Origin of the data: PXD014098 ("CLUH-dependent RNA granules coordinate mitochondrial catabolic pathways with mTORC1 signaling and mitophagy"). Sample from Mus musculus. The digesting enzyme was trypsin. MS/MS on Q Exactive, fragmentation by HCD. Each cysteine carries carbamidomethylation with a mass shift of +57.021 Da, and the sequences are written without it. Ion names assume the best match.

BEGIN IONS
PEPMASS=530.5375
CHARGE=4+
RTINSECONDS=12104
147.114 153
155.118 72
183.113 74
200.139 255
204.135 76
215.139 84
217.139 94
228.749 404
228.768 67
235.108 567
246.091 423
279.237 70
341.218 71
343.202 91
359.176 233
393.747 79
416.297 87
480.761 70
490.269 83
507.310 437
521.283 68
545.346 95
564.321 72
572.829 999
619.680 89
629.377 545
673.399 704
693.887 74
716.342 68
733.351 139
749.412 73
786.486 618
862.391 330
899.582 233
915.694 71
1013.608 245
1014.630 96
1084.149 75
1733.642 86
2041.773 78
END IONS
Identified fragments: y1 +K at 147.114; y3 +RL at 416.297; y4 +E at 545.346; y5 +Q at 673.399; y6 +I at 786.486; y6^2+ at 393.747; y7 +I at 899.582; y8 +N at 1013.608; y8^2+ at 507.310; y9^2+ +M at 572.829; y10^2+ +I at 629.377; y11^2+ +E at 693.887; y15^3+ at 619.680; b4 at 490.269; b6 +DQ at 733.351; b7 +E at 862.391; y3-NH3^2+ at 200.139; y9-NH3^2+ at 564.321; y12-NH3^2+ at 749.412; a2 at 235.108; int(MN) at 246.091; int(NII) at 341.218; int(IMN) at 359.176
ID: DFKVDQEIMNIIQERLK - confident, 99%
Mass error: +3.1 ppm | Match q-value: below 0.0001 | Protein: NADH dehydrogenase [ubiquinone] 1 beta subcomplex subunit 10 (Ndufb10, Q9DCS9) | Position in protein: 95-111 | Species: Mus musculus